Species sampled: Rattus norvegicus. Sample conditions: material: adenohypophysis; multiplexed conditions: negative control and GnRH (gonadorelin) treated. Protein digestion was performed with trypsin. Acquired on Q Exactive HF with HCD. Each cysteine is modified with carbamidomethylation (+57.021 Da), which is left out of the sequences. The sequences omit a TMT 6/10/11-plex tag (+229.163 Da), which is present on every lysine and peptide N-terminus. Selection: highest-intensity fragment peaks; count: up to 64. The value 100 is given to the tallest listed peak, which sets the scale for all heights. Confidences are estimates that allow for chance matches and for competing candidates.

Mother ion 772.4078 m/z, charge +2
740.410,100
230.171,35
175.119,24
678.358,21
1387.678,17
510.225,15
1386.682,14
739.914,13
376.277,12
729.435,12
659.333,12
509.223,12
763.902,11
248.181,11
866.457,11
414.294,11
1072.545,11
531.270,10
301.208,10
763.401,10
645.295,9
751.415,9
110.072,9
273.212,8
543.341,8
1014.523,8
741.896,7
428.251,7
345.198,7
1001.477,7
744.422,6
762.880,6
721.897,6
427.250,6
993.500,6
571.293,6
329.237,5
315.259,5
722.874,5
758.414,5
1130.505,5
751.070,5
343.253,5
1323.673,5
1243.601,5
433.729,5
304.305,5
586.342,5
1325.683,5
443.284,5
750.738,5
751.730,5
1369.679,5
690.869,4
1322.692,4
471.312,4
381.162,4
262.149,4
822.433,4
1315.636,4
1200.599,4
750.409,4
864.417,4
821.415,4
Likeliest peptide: AIEHADFAGVER - 0.99
Modifications: only the fixed ones
Precursor error: +1.1 ppm
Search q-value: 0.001
Source protein: T-complex protein 1 subunit beta (Cct2, Q5XIM9)
Species: Rattus norvegicus
Termini: one end was not made by the enzyme
Order taken from the database: A5-D6, F7-G9, V10-E11
Peak annotations: 110.072 = Imm-H, 175.119 = y1, 230.171 = intact tag, 273.212 = a1, 301.208 = b1, 414.294 = b2, 433.729 = b6²⁺, 543.341 = b3, 571.293 = b9²⁺, 678.358 = y6, 763.401 = prec-H2O²⁺, 763.902 = prec-NH3²⁺, 864.417 = y8, 866.457 = b6, 1001.477 = y9, 1130.505 = y10, 1243.601 = y11, 1369.679 = b11